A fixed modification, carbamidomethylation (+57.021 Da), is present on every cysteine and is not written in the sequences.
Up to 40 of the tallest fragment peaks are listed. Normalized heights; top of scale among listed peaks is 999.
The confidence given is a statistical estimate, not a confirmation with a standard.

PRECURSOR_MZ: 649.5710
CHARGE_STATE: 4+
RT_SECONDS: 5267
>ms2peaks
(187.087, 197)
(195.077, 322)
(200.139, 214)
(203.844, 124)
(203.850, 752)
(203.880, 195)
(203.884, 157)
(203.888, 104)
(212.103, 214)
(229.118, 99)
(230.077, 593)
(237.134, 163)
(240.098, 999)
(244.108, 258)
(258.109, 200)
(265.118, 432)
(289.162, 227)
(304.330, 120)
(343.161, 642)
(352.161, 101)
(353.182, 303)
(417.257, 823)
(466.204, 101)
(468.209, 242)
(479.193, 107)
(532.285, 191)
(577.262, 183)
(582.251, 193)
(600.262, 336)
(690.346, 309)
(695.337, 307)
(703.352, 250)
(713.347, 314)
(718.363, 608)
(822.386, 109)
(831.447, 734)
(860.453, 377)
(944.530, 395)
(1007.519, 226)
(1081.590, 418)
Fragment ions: 417.26 [y3], 532.29 [y4], 718.36 [y5], 831.45 [y6], 944.53 [y7], 1081.59 [y8], 258.11 [b2], 600.26 [b5], 713.35 [b6], 240.10 [b2-H2O], 353.18 [b3-H2O], 468.21 [b4-H2O], 582.25 [b5-H2O], 695.34 [b6-H2O], 229.12 [int(LD)], 230.08 [int(DN)], 237.13 [int(VH)], 244.11 [int(GW)], 343.16 [int(LDN)], 352.16 [int(DVH)], 466.20 [int(NDVH)]
Sequences that fit:
#1 EQLDNLETGWNDVHILWDNRK [90%]
Formula: C114H171N33O37 | Monoisotopic mass: 2594.2514 Da | Bonds covered: 9 of 20 | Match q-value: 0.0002 | Precursor neutral mass: 2594.255 Da

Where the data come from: Cleaved with trypsin. Analysis was carried out on Q Exactive.